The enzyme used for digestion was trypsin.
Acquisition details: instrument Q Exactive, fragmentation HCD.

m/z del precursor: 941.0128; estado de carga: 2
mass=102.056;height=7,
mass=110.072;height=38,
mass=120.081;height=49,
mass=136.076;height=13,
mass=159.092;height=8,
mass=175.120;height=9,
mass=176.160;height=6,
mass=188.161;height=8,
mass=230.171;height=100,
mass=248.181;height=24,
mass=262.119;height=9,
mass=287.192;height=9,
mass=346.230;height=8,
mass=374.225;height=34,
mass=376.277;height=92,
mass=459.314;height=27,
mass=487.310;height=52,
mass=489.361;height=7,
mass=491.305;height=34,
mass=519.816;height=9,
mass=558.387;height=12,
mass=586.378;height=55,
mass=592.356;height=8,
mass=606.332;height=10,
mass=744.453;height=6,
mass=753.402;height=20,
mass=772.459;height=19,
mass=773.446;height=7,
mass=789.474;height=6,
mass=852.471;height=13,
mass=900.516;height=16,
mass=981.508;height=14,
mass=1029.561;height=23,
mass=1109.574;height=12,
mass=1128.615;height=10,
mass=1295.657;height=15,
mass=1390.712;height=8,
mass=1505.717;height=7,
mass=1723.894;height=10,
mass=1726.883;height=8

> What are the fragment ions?
Imm-E 102.056
Imm-F 120.081
Imm-W 159.092
tag ion 230.171
b1 287.192
a2 346.230
b2 374.225
y1 376.277
a3 459.314
b3 487.310
y2 491.305
a4 558.387
b4 586.378
y3 606.332
y4 753.402
b5 772.459
y5 852.471
b6 900.516
y6 981.508
b7 1029.561
y7 1109.574
y8 1295.657

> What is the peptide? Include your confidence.
[TMT6plex]-GSIVWQEVFDDK[TMT6plex] (99%)

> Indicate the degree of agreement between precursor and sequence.
The deviation from the calculated m/z of 941.0116 is +1.3 ppm.